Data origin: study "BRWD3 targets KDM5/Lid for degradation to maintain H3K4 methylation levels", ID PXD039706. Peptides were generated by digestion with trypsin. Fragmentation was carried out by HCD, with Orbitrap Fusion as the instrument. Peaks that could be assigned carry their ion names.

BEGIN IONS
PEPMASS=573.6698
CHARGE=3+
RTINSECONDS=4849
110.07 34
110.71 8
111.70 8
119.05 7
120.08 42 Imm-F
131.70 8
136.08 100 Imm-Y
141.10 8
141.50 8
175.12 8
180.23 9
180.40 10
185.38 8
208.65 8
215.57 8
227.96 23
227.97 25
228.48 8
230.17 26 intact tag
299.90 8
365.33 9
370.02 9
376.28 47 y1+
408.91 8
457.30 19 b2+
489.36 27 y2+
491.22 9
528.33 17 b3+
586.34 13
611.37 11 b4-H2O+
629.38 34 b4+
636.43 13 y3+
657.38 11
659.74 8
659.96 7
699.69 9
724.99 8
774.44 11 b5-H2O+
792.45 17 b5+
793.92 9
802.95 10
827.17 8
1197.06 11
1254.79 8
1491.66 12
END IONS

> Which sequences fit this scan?
(tmt)-NIATYYGAFIK(tmt)
Probability correct: 99%

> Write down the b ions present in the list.
b2, b3, b4 and b5.